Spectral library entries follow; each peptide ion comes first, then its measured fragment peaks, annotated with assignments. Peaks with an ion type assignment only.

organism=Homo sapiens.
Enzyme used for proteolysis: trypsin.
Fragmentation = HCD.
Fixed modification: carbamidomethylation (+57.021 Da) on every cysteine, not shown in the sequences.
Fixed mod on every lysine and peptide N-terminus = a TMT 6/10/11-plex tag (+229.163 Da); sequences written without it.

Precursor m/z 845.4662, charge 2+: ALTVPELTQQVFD
120.081 267 immonium F
197.129 43 VP internal
199.108 63 PE-CO internal
200.140 67 QV-CO internal
212.103 45 TQ-H2O internal
215.139 54 LT internal
227.103 272 PE internal
228.135 64 QV internal
230.113 114 TQ internal
230.170 280 tag ion
257.125 83 QQ internal
281.113 56 y2
301.207 109 b1
326.171 44 VPE internal
340.187 81 PEL internal
358.172 60 TQQ internal
386.297 34 a2
414.292 120 b2
441.236 48 PELT internal
497.329 66 b3-H2O
515.339 493 b3
586.411 82 a4
596.398 209 b4-H2O
614.408 999 b4
812.510 44 a6
840.503 569 b6
953.586 216 b7
1036.625 61 b8-H2O
1054.634 134 b8
1182.692 40 b9
Assignment confidence: 99%

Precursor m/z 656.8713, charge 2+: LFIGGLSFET
120.066 138 y1
120.081 999 immonium F
143.118 46 IG-CO internal
171.113 24 IG internal
183.113 68 LS-H2O internal
201.124 38 LS internal
207.113 173 SF-CO internal
230.170 305 tag ion
231.098 151 y2-H2O
235.108 47 SF internal
240.134 59 GLS-H2O internal
249.124 41 FE-CO internal
258.144 28 GLS internal
277.119 47 FE internal
315.259 87 a1
343.255 175 b1
462.330 33 a2
490.323 319 b2
575.413 45 a3
603.408 241 b3
660.428 191 b4
689.456 45 a5
717.451 575 b5
802.541 158 a6
830.535 206 b6
889.576 54 a7
899.557 250 b7-H2O
917.566 151 b7
Assignment confidence: 99%